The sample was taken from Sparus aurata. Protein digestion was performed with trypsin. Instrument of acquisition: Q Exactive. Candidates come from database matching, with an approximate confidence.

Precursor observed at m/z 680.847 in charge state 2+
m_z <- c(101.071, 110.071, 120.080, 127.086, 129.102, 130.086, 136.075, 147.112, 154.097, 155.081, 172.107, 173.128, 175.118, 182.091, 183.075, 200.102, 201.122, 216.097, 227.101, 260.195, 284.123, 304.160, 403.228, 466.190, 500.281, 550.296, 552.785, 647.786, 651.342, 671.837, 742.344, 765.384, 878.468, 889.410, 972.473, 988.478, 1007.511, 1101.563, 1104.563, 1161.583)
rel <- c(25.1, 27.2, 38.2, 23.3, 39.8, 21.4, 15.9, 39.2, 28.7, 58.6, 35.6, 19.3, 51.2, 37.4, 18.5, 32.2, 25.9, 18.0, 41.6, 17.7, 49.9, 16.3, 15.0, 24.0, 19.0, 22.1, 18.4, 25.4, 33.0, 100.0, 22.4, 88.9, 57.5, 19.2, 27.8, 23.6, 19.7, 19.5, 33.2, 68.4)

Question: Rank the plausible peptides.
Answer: QAGPELNTFVER [almost certain]

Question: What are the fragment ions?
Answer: 671.837 = precursor-H2O++, 765.384 = y6, 1161.583 = y10, 155.081 = internal GP, 878.468 = y7, 175.118 = y1, 284.123 = internal GPE, 227.101 = internal PE, 120.080 = Imm-F, 182.091 = b2-H2O, 172.107 = a2, 1104.563 = y9, 651.342 = y5, 200.102 = b2, 101.071 = a1, 466.190 = b5-NH3, 127.086 = internal GP-CO, 550.296 = y4, 1007.511 = y8, 183.075 = b2-NH3, 552.785 = y9++, 216.097 = internal NT, 304.160 = y2, 403.228 = y3

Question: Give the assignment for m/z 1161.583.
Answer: The peak at m/z 1161.583 is the ion y10, which here means the last 10 residues (GPELNTFVER), charge 1+.

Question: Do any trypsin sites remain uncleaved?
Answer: Zero missed sites.

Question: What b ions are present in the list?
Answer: b2.